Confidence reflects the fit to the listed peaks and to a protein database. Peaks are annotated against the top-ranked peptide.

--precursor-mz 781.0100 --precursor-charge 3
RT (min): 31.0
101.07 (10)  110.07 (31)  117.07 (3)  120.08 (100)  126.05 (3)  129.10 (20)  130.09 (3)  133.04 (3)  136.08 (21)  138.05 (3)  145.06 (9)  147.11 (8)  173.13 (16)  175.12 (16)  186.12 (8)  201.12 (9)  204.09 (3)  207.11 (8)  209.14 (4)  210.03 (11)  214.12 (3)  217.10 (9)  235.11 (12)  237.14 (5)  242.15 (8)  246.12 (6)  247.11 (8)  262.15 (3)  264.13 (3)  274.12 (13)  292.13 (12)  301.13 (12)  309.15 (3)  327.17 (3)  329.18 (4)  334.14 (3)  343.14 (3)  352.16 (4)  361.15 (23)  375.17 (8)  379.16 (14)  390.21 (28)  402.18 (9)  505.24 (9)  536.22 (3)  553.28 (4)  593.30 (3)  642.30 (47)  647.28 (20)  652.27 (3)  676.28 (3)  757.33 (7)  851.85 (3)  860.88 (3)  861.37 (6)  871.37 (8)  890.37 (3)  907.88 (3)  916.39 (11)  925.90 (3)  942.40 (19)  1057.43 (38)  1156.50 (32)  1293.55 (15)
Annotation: 175.12 y1 +R, 262.15 y2 +S, 390.21 y3 +Q, 505.24 y4 +D, 642.30 y5 +H, 757.33 y6 +D, 871.37 y7 +N, 942.40 y8 +A, 1057.43 y9 +D, 1156.50 y10 +V, 1293.55 y11 +H, 647.28 y11^2, 860.88 y14^2 +YTY, 145.06 b2 +GS, 292.13 b3 +F, 379.16 b4 +S, 851.85 y14-H2O^2, 916.39 y15-H2O^2, 274.12 b3-H2O, 361.15 b4-H2O, 117.07 a2, 264.13 a3, 173.13 internal-SI-CO, 201.12 internal-SI, 207.11 internal-SF-CO, 209.14 internal-HV-CO, 217.10 internal-SF-H2O, 235.11 internal-SF, 237.14 internal-HV, 301.13 internal-YH, 352.16 internal-HVD, 402.18 internal-TYH, 101.07 imm Q, 110.07 imm H, 120.08 imm F, 136.08 imm Y
Best candidate: GSFSIQ(deam)YTYHVDANDHDQSR [0.85]; alternatively GSFSIQYTYHVDANDHDQSR with an M+1 precursor [0.15]
The 1 Da shift has two readings: isotope or deamidation.
Modifications: deamidation on Q6 | Monoisotopic mass: 2340.0043 Da | Mass error: +1.6 ppm | Share of listed intensity explained: 80% | Protein match: Semenogelin-1 (SEMG1, P04279) | Location: 61-80 | Organism: Homo sapiens | Precursor neutral mass: 2340.008 Da | Stretches of unproven order: G1-S2, I5-Q6, Y7-Y9

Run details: The biological material was derived from Homo sapiens. Sample details: material: ejaculated spermatozoa. The digesting enzyme was trypsin. MS/MS fragmentation: HCD.